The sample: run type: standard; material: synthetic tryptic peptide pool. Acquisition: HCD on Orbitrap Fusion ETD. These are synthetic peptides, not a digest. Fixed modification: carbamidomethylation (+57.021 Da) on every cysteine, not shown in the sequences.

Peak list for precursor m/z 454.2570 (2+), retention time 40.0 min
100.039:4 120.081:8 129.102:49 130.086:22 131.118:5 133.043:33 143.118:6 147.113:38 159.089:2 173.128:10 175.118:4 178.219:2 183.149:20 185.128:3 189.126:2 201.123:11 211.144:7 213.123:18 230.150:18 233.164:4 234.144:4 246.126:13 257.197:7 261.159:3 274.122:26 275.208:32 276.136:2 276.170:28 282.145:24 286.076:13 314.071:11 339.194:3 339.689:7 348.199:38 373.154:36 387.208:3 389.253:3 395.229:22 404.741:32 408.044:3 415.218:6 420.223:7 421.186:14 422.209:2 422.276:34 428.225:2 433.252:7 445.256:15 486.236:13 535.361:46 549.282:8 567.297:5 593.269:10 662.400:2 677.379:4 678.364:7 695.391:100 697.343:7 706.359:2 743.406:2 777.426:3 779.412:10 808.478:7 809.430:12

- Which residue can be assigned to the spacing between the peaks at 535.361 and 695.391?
  Subtraction gives 160.030, which matches the residue mass of cysteine (C) with carbamidomethylation (160.031).

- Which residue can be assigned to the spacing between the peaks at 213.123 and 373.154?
  Spacing 160.031 -> cysteine (C) with carbamidomethylation, residue mass 160.031.

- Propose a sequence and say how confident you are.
  (ac)-GLCLFKK, 90%

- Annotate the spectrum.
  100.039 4 b1
120.081 8 immonium F
129.102 49 y1-H2O
130.086 22 y1-NH3
131.118 5 ?
133.043 33 immonium C(cam)
143.118 6 ?
147.113 38 y1
159.089 2 ?
173.128 10 ?
175.118 4 ?
178.219 2 ?
183.149 20 ?
185.128 3 a2
189.126 2 ?
201.123 11 ?
211.144 7 ?
213.123 18 b2
230.150 18 ?
233.164 4 int LF-CO
234.144 4 ?
246.126 13 int LC-CO
257.197 7 y2-H2O
261.159 3 int LF
274.122 26 int LC
275.208 32 y2
276.136 2 ?
276.170 28 int FK
282.145 24 ?
286.076 13 ?
314.071 11 ?
339.194 3 ?
339.689 7 y5-NH3++
348.199 38 y5++
373.154 36 b3
387.208 3 int LCL
389.253 3 int LFK
395.229 22 ?
404.741 32 y6++
408.044 3 ?
415.218 6 ?
420.223 7 ?
421.186 14 ?
422.209 2 ?
422.276 34 y3
428.225 2 ?
433.252 7 ?
445.256 15 p-H2O++
486.236 13 b4
535.361 46 y4
549.282 8 int CLFK
567.297 5 ?
593.269 10 ?
662.400 2 ?
677.379 4 ?
678.364 7 y5-NH3
695.391 100 y5
697.343 7 ?
706.359 2 ?
743.406 2 ?
777.426 3 ?
779.412 10 ?
808.478 7 y6
809.430 12 ?

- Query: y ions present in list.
  y1, y2, y3, y4, y5 and y6.

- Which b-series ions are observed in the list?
  b1, b2, b3 and b4.